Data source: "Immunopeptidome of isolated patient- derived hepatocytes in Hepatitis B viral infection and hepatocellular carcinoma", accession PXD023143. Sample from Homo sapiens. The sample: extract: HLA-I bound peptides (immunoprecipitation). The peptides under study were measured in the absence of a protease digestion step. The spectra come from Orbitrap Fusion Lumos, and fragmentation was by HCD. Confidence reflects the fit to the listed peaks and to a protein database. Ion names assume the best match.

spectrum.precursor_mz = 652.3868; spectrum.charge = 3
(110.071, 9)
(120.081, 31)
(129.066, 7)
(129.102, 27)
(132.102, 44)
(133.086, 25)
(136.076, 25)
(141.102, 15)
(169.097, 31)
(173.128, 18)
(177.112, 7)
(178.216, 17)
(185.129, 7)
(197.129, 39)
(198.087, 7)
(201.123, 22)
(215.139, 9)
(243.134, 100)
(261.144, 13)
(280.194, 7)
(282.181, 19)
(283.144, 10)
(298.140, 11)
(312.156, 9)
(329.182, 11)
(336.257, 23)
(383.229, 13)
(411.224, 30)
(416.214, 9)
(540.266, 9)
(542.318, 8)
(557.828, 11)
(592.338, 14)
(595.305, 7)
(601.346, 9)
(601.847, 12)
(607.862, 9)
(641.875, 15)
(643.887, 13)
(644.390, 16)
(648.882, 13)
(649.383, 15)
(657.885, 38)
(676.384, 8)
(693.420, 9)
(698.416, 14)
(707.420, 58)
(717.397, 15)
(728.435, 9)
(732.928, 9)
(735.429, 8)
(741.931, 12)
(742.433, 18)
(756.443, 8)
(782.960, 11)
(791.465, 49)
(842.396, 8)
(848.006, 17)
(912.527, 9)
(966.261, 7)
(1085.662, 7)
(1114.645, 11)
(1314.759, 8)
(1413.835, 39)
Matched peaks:
132.102	y1
261.144	y2
542.318	y5
201.123	b2
1114.645	b10
557.828	b10^2
601.346	b11^2
1314.759	b12
657.885	b12^2
1413.835	b13
707.420	b13^2
791.465	b15^2
848.006	b16^2
912.527	b17^2
243.134	y2-H2O
312.156	b3-H2O
592.338	b11-H2O^2
648.882	b12-H2O^2
698.416	b13-H2O^2
173.128	a2
141.102	internal-PA-CO
169.097	internal-PA
185.129	internal-AL
197.129	internal-VP
282.181	internal-PAL
329.182	internal-SIQ
411.224	internal-PALE
416.214	internal-SSIQ
601.847	b11^2 M+1
649.383	b12-H2O^2 M+1
Ranked matches:
- LSEKKISSIQSIVPALEI (probable)
Cleavages seen: 8 of 17
Source protein: 60 kDa heat shock protein, mitochondrial (HSPD1, P10809)
Position in protein: 246-263
Organism: Homo sapiens
Order not shown by the fragments: L1-S2, E3-Q10, P14-A15